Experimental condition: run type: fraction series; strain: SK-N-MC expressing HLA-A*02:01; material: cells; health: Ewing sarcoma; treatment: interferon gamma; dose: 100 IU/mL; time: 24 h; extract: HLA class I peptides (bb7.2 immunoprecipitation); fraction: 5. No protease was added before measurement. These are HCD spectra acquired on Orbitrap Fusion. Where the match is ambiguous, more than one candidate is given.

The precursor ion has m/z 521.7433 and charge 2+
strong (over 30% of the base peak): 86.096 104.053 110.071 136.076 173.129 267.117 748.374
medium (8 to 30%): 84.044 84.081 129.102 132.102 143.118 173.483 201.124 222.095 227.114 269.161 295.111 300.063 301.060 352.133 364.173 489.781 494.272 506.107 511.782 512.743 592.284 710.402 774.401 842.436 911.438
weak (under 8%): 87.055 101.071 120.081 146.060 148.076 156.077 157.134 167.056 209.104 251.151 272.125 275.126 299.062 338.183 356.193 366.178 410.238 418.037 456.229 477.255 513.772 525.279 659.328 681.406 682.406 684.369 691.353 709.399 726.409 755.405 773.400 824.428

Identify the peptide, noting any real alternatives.
MYGVDLHHA, firm, 99%

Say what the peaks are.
[(110.071, "immonium H"), (267.117, "a2"), (86.096, "immonium L/I"), (748.374, "y7"), (104.053, "immonium M"), (136.076, "immonium Y"), (227.114, "y2"), (592.284, "y5"), (512.743, "parent-H2O^2"), (911.438, "y8"), (295.111, "b2"), (352.133, "b3"), (364.173, "y3"), (275.126, "internal HH"), (477.255, "y4"), (209.104, "y2-H2O"), (251.151, "internal LH"), (272.125, "internal GVD"), (366.178, "internal DLH"), (691.353, "y6")]